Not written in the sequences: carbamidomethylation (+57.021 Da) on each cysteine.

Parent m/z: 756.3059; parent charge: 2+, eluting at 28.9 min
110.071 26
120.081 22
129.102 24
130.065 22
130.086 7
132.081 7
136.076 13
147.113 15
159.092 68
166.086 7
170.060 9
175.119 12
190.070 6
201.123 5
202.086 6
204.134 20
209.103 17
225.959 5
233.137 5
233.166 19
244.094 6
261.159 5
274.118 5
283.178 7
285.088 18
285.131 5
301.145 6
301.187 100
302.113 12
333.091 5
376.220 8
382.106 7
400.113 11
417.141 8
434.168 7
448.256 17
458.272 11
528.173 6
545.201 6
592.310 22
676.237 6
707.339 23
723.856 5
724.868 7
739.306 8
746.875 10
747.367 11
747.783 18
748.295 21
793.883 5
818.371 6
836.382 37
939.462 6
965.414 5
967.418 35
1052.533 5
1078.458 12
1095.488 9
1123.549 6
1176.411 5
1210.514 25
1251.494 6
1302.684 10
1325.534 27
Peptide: WDDQMEDGSFPGK
Probability correct: 0.99
Formula: C65H90N16O24S
Share of listed intensity explained: 59%
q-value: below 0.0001
Source protein: Cytochrome c oxidase subunit (LOC118315645, A0A2U9AXP3)
Protein positions: 73-85
Organism: Scophthalmus maximus
Neutral mass: 1510.597 Da
Order not shown by the fragments: G8-S9
Peak annotations: {"imm F": 120.08, "y1-H2O": 129.10, "y1-NH3": 130.09, "y1": 147.11, "imm W": 159.09, "y2": 204.13, "internal DQ": 244.09, "a2": 274.12, "y3-H2O": 283.18, "y3": 301.19, "b2": 302.11, "b3": 417.14, "y4": 448.26, "b4-NH3": 528.17, "b4": 545.20, "y6": 592.31, "b5": 676.24, "y7": 707.34, "y8-H2O": 818.37, "y8": 836.38, "y9": 967.42, "y10-NH3": 1078.46, "y10": 1095.49, "y11": 1210.51, "y12": 1325.53}

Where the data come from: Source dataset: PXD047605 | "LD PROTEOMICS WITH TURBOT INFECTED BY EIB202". The material is from Scophthalmus maximus. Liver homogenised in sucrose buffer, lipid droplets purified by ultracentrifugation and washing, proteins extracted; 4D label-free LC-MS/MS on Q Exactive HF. The sample: material: liver lipid droplets; time: 48 hours post-injection; treatment: PBS injection (control). The sample was digested using trypsin. Recorded with HCD fragmentation (instrument: Q Exactive HF).